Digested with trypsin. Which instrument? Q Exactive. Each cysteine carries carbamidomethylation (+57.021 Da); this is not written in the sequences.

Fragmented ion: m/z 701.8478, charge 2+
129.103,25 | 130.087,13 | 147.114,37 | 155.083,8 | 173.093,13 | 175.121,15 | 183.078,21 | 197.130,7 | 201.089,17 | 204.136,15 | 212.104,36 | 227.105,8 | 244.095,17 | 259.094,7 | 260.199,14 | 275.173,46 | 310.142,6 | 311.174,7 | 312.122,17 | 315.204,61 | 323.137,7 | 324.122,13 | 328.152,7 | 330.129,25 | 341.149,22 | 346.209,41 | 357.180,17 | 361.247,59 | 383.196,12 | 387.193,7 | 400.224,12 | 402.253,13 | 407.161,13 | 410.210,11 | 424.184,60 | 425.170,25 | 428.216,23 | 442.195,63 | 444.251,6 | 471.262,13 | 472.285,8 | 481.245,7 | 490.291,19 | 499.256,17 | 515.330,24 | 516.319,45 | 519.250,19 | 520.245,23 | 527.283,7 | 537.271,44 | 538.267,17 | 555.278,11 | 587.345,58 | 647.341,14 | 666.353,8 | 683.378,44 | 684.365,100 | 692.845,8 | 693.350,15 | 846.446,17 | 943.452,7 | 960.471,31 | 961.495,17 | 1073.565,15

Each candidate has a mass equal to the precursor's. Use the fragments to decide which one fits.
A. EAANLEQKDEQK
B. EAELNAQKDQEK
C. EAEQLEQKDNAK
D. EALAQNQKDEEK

It is B, EAELNAQKDQEK. Looking at matched b and y ions, we get 6 for A, 8 for B, 4 for C and 2 for D.

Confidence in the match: very strong
Interpreted peaks: {"y1+": 147.114, "y8+": 960.471, "y1-H2O+": 129.103, "b3+": 330.129, "b2-H2O+": 183.078, "y4+": 519.250, "y7+": 846.446, "b3-H2O+": 312.122, "b2+": 201.089, "precursor-NH3++": 693.350, "y9+": 1073.565, "y5+": 647.341, "a2+": 173.093, "y1-NH3+": 130.087, "b10-H2O++": 555.278, "precursor-H2O++": 692.845, "y8-NH3+": 943.452, "y3-NH3+": 387.193}